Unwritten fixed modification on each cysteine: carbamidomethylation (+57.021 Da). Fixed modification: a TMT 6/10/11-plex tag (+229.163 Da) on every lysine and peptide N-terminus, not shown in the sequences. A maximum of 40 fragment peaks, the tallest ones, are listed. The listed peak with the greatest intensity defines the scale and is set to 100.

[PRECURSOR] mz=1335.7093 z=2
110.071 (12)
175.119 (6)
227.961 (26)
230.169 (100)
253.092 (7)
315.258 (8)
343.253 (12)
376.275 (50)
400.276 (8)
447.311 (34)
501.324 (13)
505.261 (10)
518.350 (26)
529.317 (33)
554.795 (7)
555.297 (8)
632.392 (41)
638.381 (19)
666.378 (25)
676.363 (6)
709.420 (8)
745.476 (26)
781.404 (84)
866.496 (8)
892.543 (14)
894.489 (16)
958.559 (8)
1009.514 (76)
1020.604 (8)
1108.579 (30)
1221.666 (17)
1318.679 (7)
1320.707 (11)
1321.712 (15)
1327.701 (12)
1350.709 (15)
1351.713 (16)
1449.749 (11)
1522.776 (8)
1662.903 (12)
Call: LGEHN[Deamidated]IDVLEGNEQFINAAK (99%)
Modifications: deamidation on N5; Elemental formula: C112[13C]8H190N28[15N]2O38; Precursor error: -1.0 ppm; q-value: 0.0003; From protein: Trypsin (P00761); Residues: 58-77; Species: Sus scrofa; Neutral mass: 2669.404 Da; Residues whose order the peaks leave open: G11-E13
What each peak is:
376.275: y1
447.311: y2
518.350: y3
632.392: y4
745.476: y5
892.543: y6
1020.604: y7
1320.707: y10
1449.749: y11
343.253: b1
400.276: b2
529.317: b3
666.378: b4
781.404: b5
894.489: b6
1009.514: b7
1108.579: b8
1221.666: b9
1350.709: b10
315.258: a1
501.324: a3
638.381: a4
866.496: a6
253.092: int(HN[Deamidated])
110.071: immonium H
230.169: cleaved tag
1321.712: y10 M+1
1351.713: b10 M+1

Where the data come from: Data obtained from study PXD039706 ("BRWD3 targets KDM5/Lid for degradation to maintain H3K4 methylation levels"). Taxonomy: Drosophila melanogaster. The protein sample was treated with trypsin for digestion. Tandem mass spectra were obtained on Orbitrap Fusion by means of HCD fragmentation.